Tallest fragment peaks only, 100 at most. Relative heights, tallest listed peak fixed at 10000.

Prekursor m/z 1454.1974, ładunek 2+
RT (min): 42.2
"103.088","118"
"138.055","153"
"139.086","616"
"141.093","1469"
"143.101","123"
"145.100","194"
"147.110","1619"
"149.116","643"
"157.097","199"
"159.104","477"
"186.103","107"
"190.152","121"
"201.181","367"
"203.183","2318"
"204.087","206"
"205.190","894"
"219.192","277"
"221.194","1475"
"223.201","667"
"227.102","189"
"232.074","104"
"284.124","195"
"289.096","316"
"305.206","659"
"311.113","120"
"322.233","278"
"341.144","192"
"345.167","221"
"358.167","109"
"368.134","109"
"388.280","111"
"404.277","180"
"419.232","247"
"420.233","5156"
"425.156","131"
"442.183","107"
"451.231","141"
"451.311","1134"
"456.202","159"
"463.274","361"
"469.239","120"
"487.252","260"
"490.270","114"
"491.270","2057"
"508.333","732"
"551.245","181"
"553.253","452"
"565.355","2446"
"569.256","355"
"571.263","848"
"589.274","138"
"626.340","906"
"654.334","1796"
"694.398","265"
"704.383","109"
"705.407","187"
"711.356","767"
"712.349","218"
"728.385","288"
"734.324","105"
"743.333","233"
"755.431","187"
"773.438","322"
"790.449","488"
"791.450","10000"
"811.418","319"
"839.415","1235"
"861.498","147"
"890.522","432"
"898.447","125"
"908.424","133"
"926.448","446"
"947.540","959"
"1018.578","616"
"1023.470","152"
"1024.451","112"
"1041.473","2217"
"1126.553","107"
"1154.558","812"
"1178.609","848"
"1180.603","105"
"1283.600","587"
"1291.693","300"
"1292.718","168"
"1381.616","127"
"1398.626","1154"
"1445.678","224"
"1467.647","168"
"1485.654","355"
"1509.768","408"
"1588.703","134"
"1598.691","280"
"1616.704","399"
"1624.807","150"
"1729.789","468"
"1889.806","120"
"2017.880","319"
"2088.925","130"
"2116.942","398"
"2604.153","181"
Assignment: [+304.2054]-DAYGQSDIEDSMIC[+57.0215]AGVPEGGK[+304.2054], very high
Mods: an iTRAQ 8-plex tag on the N-terminus, carbamidomethylation on C14 and an iTRAQ 8-plex tag on K22
Theoretical neutral mass: 2906.3887 Da
Precursor mass error: -2.9 ppm
Share of listed intensity explained: 68%
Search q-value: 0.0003
Observed mass: 2906.380 Da
Residues the ladder does not order: none
Ion assignments: 157.097 -> internal-GV, 227.102 -> internal-PE, 232.074 -> internal-C[+57.0215]A, 284.124 -> internal-PEG, 289.096 -> internal-C[+57.0215]AG, 341.144 -> internal-PEGG, 420.233 -> b1, 451.311 -> y1, 463.274 -> a2, 491.270 -> b2, 508.333 -> y2, 565.355 -> y3, 626.340 -> a3, 654.334 -> b3, 694.398 -> y4, 711.356 -> b4, 773.438 -> y5-H2O, 791.450 -> y5, 811.418 -> a5, 839.415 -> b5, 890.522 -> y6, 898.447 -> a6, 908.424 -> b6-H2O, 926.448 -> b6, 947.540 -> y7, 1018.578 -> y8, 1023.470 -> b7-H2O, 1024.451 -> b7-NH3, 1041.473 -> b7, 1154.558 -> b8, 1178.609 -> y9, 1283.600 -> b9, 1291.693 -> y10, 1381.616 -> b10-NH3, 1398.626 -> b10, 1445.678 -> prec-NH3^2+, 1467.647 -> b11-H2O, 1485.654 -> b11, 1509.768 -> y12, 1588.703 -> a12, 1598.691 -> b12-H2O, 1616.704 -> b12, 1624.807 -> y13, 1729.789 -> b13, 1889.806 -> b14, 2017.880 -> b16, 2116.942 -> b17

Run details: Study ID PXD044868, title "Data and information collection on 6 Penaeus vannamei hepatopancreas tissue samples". Sample from Penaeus vannamei. Experimental condition: material: hepatopancreas; treatment: white spot syndrome virus infection; time: 12 h post infection. The digestion used trypsin. Measurements were performed with Q Exactive HF as the instrument.